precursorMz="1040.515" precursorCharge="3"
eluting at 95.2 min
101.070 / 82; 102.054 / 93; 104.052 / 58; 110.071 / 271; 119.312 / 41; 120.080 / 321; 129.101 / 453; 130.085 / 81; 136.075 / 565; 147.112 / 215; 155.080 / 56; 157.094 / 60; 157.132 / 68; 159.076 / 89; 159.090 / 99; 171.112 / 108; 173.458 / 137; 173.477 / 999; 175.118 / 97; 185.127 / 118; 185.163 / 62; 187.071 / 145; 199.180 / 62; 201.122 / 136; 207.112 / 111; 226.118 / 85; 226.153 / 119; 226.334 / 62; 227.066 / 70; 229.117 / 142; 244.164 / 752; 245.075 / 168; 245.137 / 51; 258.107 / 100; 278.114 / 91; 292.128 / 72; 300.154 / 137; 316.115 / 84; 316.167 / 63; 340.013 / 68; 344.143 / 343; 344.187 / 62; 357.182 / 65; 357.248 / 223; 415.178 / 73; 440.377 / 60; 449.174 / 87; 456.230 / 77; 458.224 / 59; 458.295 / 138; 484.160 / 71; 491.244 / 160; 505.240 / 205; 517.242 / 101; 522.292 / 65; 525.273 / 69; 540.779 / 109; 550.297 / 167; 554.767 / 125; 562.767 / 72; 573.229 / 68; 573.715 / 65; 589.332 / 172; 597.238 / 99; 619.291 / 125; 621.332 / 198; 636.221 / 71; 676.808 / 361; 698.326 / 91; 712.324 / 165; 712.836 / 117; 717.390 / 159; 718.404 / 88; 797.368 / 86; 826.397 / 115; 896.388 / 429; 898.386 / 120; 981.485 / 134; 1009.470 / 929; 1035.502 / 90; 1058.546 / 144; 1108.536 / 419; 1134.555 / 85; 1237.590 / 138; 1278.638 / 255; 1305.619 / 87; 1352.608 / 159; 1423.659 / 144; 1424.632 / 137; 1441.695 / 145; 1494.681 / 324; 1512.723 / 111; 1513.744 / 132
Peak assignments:
- 147.112: y1
- 244.164: y2
- 357.248: y3
- 458.295: y4
- 589.332: y5
- 717.390: y6
- 1058.546: y9
- 1278.638: y11
- 1441.695: y12
- 1512.723: y13
- 187.071: b2
- 300.154: b3
- 550.297: b5
- 621.332: b6
- 896.388: b8
- 1009.470: b9
- 505.240: b9^2
- 1108.536: b10
- 554.767: b10^2
- 1237.590: b11
- 619.291: b11^2
- 1352.608: b12
- 676.808: b12^2
- 1423.659: b13
- 712.324: b13^2
- 1494.681: b14
- 129.101: y1-18
- 130.085: y1-17
- 226.153: y2-18
- 712.836: y12-17^2
- 159.076: a2
- 157.132: int. AI-28
- 185.127: int. AI
- 201.122: int. DI-28
- 227.066: int. ED-18
- 229.117: int. DI
- 245.075: int. ED
- 258.107: int. DAA
- 278.114: int. YN
- 292.128: int. AYG
- 316.115: int. EDA
- 344.143: int. VED
- 415.178: int. VEDA
- 449.174: int. GYNN
- 484.160: int. HAC[Carbamidomethyl]D
- 101.070: imm(Q)
- 102.054: imm(E)
- 104.052: imm(M)
- 110.071: imm(H)
- 136.075: imm(Y)
Top hit: ADIIHAC[Carbamidomethyl]DIVEDAAIAYGYNNIQMTLPK - 0.99
Mods: carbamidomethylation on C7
Chemical formula: C137H215N35O44S2
Matched intensity: 67%
Bond coverage: 21 of 27
Observed mass: 3118.523 Da
Order taken from the database: A1-D2, I4-H5, C7-D8, G18-Y19, N20-I22

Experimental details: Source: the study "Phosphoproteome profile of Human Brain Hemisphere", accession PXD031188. Sample origin: Homo sapiens. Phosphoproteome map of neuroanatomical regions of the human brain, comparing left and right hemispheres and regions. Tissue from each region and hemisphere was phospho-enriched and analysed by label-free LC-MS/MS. Sample conditions: material: brain, cerebellar vermis; hemisphere: left; extract: TiO2 phosphopeptide enrichment. The enzyme used for digestion was trypsin. How were the spectra acquired? On Orbitrap Fusion, using HCD.